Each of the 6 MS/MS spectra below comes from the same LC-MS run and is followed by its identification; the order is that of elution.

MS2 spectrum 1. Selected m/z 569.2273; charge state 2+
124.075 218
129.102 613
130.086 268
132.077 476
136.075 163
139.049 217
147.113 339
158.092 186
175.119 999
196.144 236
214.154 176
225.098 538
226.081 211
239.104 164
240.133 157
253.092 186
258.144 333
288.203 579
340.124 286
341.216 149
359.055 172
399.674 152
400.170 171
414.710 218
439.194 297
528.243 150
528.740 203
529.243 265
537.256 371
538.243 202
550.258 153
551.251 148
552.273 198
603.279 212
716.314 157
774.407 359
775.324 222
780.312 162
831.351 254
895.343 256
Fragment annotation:
y1 175.119
y2 288.203
b2-H2O 225.098
b3-H2O 340.124
y7 895.343
b2-NH3 226.081
y1-NH3 158.092
y6 780.312
y6-CH4SO 716.314
y4 550.258
Proposed peptide: NQDDDM[Oxidation]DIR
Confidence: 98%
Mods: oxidation on M6 | Calculated mass: 1136.4404 Da

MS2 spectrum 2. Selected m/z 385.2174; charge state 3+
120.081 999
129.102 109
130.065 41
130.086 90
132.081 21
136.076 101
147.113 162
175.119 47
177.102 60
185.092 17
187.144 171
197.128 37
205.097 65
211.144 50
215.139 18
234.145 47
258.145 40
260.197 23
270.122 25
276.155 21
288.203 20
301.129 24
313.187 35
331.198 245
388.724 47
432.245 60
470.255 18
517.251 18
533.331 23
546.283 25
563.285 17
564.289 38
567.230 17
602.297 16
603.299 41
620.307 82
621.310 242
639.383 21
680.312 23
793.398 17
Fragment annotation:
y3^2 187.144
y1 147.113
y1-H2O 129.102
Imm-Y 136.076
y1-NH3 130.086
y6^2 388.724
b2-H2O 197.128
y2 260.197
y5 639.383
y7^2 470.255
b2 215.139
int. HEHI 517.251
int. YHEH 567.230
Proposed peptide: TLYHEHIIK
Confidence: 99%
Mods: none | Calculated mass: 1152.6291 Da
Further peaks fit a co-eluting peptide: FGMTPSK (2+), giving b2 205.097, y2 234.145, y3 331.198, y4 432.245, y5 563.285, y6 620.307

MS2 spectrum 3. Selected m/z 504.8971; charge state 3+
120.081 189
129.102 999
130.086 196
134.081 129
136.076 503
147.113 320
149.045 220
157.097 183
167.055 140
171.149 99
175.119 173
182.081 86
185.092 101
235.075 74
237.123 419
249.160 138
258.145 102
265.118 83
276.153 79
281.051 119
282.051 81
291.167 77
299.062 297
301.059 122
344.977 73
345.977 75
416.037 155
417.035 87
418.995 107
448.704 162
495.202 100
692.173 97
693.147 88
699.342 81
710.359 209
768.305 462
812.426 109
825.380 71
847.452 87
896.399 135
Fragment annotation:
y1-H2O 129.102
Imm-Y 136.076
a2 237.123
y1 147.113
y7 710.359
y1-NH3 130.086
b2 265.118
y8 825.380
Proposed peptide: TYYLM[Oxidation]DPSGNAHK
Confidence: 90%
Mods: oxidation on M5 | Calculated mass: 1511.6715 Da

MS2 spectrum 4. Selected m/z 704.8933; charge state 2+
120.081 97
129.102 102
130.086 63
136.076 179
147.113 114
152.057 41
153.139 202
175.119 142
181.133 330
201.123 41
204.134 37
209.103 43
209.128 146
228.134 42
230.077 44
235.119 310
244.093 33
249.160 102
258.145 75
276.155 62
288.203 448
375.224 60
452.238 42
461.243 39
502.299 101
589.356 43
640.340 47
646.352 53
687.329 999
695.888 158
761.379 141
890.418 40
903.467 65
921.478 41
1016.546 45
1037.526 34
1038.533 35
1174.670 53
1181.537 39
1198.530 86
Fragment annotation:
b2 235.119
p-H2O^2 695.888
y1 147.113
y1-H2O 129.102
y2-H2O 258.145
b9-H2O 903.467
y1-NH3 130.086
y2 276.155
y3 375.224
y11 1174.670
b10-H2O 1016.546
y5 589.356
b9-H2O^2 452.238
b9 921.478
b9^2 461.243
Proposed peptide: HPSQSALVTIVEK
Confidence: 99%
Mods: none | Calculated mass: 1407.7722 Da

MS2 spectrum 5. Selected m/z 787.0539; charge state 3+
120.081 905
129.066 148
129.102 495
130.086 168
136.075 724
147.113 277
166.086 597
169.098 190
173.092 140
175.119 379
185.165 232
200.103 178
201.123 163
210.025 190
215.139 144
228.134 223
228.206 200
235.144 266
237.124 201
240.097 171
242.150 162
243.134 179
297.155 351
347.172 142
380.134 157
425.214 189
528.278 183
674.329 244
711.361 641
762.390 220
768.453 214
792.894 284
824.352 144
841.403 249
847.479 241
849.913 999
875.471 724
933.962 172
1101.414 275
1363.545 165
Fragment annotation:
b14^2 849.913
Imm-F 120.081
Imm-Y 136.075
b7 875.471
b12^2 711.361
y1 166.086
int. PAQ 297.155
b13^2 792.894
b14-NH3^2 841.403
a7 847.479
b6 762.390
y2 237.124
int. PA 169.098
int. PAQQ 425.214
b4 528.278
b2 243.134
int. AQ 200.103
b16^2 933.962
a2 215.139
y3-H2O 347.172
Proposed peptide: LEERPHLPSTFNYNPAQQAF
Confidence: 99%
Mods: none | Calculated mass: 2358.1393 Da

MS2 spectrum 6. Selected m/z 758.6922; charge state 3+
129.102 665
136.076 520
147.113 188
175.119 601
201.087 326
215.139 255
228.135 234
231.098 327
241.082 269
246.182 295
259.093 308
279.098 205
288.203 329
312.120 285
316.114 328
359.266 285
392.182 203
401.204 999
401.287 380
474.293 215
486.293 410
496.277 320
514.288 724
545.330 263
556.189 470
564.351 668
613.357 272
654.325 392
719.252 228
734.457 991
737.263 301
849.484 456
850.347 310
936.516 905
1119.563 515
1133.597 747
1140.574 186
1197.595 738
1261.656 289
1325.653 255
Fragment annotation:
y6 734.457
y8 936.516
y11-CH4SO 1133.597
y11 1197.595
y4 564.351
y1 175.119
Imm-Y 136.076
b5-H2O 556.189
y7 849.484
y12-H2O^2 654.325
y3 401.287
y2 288.203
int. AED 316.114
a2 231.098
int. EA 201.087
b7 850.347
b2 259.093
b6 737.263
y12-CH4SO 1261.656
b3-H2O 312.120
b2-H2O 241.082
y12 1325.653
int. VQ 228.135
b6-H2O 719.252
int. DY 279.098
int. DYL 392.182
y10 1140.574
Proposed peptide: EEAEDYLVQGGM[Oxidation]SDGLYLLR
Confidence: 99%
Mods: oxidation on M12 | Calculated mass: 2273.0522 Da

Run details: Organism of origin: Homo sapiens. The study asks how acute myeloid leukemia cells become resistant to venetoclax and gilteritinib, with RAS pathway stimulation as the suspected cause. Kinome profiling by multiplexed kinase inhibitor bead enrichment compared MOLM-14 cells with wild type or G12C-mutant NRAS, either treatment-naive or venetoclax resistant. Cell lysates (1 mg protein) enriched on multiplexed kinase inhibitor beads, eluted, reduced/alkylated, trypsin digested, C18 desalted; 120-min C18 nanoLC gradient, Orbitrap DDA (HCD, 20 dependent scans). Experimental condition: strain: MOLM-14; material: cells; genotype: NRAS G12C; extract: multiplexed kinase inhibitor bead enrichment. Proteins were subjected to digestion with trypsin. MS instrument: Q Exactive HF | fragmentation: HCD.